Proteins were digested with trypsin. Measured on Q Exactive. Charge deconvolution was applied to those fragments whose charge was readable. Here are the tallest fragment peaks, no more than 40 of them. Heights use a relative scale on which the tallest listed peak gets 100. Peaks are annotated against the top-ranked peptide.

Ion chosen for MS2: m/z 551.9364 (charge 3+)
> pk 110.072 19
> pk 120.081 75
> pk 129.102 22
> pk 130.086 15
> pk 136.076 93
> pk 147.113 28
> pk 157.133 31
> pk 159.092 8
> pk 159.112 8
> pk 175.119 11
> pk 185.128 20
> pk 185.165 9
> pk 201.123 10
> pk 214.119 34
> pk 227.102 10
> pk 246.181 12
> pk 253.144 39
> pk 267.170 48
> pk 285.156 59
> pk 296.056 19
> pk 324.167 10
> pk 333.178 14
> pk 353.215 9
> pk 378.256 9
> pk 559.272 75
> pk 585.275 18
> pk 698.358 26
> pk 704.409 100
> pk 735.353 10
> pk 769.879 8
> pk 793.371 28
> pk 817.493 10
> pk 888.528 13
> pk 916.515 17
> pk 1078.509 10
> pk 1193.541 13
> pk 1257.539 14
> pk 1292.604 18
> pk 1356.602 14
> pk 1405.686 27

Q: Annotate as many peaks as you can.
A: y(1) (147.113) | y(3) (333.178) | y(5) (559.272) | y(7) (793.371) | b(3) (324.167) | b(5) (585.275) | b(6) (698.358) | y(1)-H2O (129.102) | y(1)-NH3 (130.086) | a(2) (159.112) | PE internal (227.102) | Imm-H (110.072) | Imm-F (120.081) | Imm-Y (136.076)

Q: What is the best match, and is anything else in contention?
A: SVHFNLYSFPEGEK
Posterior probability: 0.99